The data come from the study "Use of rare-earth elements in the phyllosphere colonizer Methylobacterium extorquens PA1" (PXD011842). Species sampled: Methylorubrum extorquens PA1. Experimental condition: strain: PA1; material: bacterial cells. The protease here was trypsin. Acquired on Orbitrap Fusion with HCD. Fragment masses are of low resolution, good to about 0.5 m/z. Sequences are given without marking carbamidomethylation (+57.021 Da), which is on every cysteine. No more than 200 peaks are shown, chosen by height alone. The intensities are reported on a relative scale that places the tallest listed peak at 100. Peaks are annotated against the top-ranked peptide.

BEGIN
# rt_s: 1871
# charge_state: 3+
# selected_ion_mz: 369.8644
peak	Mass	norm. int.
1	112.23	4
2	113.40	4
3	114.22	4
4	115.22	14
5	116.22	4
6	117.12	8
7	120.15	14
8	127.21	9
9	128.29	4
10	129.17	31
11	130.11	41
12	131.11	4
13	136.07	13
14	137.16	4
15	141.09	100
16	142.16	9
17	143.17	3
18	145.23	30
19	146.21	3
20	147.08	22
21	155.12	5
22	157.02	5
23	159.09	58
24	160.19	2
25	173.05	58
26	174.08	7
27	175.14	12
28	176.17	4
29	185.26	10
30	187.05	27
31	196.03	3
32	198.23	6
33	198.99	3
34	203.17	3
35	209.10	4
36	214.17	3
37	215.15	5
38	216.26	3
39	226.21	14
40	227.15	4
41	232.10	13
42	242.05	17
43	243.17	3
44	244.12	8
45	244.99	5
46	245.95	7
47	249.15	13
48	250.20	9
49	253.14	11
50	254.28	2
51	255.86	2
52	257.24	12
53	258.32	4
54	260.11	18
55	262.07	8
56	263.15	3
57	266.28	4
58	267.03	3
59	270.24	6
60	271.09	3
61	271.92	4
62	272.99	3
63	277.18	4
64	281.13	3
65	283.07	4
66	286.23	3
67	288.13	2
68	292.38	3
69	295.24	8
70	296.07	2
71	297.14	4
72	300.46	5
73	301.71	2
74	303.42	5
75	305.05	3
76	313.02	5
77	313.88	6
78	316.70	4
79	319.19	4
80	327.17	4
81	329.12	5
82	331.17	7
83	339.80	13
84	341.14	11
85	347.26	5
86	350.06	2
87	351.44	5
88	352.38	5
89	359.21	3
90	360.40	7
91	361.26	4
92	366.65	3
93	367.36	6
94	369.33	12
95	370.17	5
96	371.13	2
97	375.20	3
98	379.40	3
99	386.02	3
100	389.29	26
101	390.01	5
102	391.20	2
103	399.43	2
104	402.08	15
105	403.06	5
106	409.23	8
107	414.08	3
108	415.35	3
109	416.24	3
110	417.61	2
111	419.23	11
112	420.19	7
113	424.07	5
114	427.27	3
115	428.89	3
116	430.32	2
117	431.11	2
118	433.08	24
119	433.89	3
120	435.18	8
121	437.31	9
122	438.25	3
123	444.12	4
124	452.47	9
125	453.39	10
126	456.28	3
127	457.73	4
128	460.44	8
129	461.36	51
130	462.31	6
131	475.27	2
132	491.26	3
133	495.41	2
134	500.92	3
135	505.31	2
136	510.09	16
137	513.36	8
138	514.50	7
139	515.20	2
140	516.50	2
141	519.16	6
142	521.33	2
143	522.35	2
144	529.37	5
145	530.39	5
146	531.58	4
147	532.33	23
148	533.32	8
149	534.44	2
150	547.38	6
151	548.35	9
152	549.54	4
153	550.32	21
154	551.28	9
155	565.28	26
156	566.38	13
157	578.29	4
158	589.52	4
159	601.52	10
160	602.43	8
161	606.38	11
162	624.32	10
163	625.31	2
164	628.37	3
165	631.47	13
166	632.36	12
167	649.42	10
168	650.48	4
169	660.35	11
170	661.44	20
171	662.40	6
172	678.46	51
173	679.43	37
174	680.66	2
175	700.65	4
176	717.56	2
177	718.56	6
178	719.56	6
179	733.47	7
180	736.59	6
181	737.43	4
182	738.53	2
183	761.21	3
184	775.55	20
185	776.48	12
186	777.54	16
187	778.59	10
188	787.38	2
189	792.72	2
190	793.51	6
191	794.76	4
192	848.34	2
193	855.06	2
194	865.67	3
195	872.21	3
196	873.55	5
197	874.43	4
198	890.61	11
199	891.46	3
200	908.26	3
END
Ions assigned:
* 159.09 = a2
* 461.36 = y8++
* 678.46 = y5
* 130.11 = y1-NH3
* 129.17 = y1-H2O
* 187.05 = b2
* 389.29 = y6++
* 565.28 = y4
* 433.08 = y7++
* 147.08 = y1
* 777.54 = y6
* 120.15 = immonium F
* 339.80 = y5++
* 566.38 = y4 M+1
* 778.59 = y6 M+1
* 262.07 = y2
* 409.23 = y3
* 244.12 = b3
What it could be:
* ADGSVIRFDK (very high, 99%)
Chemical formula: C48H78N14O16
Backbone bonds with an ion: 8 of 9
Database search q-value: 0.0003
Protein match: Large ribosomal subunit protein uL14 (rplN, A9W4T0)
Residues: 72-81
Organism: Methylorubrum extorquens
Neutral mass: 1106.571 Da
Order not shown by the fragments: A1-D2